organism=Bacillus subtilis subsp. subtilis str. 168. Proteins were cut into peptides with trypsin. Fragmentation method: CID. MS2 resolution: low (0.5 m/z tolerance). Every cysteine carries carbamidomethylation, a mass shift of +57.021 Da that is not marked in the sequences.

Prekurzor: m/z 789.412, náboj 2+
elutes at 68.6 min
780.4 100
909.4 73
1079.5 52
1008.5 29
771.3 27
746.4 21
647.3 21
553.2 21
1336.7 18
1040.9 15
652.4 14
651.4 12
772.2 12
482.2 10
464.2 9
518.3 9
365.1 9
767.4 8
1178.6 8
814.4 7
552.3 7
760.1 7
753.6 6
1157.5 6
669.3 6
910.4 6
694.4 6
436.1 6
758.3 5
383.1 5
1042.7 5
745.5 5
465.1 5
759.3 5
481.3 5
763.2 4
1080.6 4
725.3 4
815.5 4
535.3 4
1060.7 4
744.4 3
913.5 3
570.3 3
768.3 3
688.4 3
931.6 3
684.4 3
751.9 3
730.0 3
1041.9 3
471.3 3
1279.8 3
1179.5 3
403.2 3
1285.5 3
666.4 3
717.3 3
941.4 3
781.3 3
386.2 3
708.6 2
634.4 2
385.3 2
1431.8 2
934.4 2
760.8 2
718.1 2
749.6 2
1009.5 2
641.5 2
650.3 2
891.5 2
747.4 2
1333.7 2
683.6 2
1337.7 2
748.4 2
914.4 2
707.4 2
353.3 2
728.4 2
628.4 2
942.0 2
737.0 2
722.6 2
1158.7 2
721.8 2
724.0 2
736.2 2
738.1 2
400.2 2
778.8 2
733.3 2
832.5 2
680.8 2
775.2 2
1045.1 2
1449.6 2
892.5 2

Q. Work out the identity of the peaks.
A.
  383.1 b4-NH3
  385.3 y3-H2O
  386.2 y3-NH3
  400.2 b4
  403.2 y3
  471.3 a5
  481.3 b5-H2O
  482.2 b5-NH3
  518.3 y4
  552.3 b6-H2O
  553.2 b6-NH3
  570.3 b6
  647.3 y5
  651.4 b7-H2O
  652.4 b7-NH3
  728.4 y6-H2O
  746.4 y6
  747.4 y6 isotope
  780.4 precursor-H2O^2+
  814.4 b8-H2O
  832.5 b8
  891.5 y7-H2O
  909.4 y7
  910.4 y7 isotope
  913.5 b9-H2O
  914.4 b9-H2O isotope
  931.6 b9
  1008.5 y8
  1009.5 y8 isotope
  1060.7 b10
  1079.5 y9
  1080.6 y9 isotope
  1178.6 y10
  1179.5 y10 isotope
  1336.7 y12
  1337.7 y12 isotope

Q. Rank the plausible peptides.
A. QIGTVAVYVEDQQK 0.99

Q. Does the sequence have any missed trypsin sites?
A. Missed sites: 0.

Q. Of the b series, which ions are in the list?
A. b4, b6, b8, b9 and b10.

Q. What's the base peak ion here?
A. Ion: precursor-H2O^2+. m/z: 780.4. Corresponds to the whole peptide after loss of water.

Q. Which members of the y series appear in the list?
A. y3, y4, y5, y6, y7, y8, y9, y10 and y12.